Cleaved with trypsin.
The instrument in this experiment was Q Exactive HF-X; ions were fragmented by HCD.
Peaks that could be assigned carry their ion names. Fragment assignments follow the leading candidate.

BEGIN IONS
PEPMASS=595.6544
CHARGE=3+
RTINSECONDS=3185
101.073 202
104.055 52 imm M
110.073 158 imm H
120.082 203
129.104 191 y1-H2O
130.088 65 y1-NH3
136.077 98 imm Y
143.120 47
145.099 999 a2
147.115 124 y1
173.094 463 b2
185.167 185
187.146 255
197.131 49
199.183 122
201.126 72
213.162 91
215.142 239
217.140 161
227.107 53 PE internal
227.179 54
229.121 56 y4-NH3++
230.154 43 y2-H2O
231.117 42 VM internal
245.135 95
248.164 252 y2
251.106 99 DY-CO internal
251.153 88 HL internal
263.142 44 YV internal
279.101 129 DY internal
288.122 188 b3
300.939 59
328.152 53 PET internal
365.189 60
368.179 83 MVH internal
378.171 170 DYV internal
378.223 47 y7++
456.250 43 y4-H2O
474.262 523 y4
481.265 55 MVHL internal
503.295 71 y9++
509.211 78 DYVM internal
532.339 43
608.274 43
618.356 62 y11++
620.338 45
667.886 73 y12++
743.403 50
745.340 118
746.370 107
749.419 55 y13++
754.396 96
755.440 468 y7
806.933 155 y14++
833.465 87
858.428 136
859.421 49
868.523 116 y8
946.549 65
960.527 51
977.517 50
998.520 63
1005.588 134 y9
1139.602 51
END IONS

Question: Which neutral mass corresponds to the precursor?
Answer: 1783.941 Da, the result of (m/z minus 1.00728) times 3.

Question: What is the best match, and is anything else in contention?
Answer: TADYVMVHLPAIPETK, probability 99%

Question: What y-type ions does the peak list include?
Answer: y1, y2, y4, y7, y8, y9, y11, y12, y13 and y14.

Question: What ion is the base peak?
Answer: The peak at m/z 145.099 is assigned to a2, which represents the first 2 residues (TA), charge 1+, minus CO.

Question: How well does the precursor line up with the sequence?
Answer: The calculated m/z comes out at 595.6466, for an error of +13.2 ppm.

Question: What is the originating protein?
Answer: Phosphoglycerate dehydrogenase (KII88_07140, A0AB35G0J6, Leuconostoc gelidum), residues 191 to 206 (shared; other genes: 2).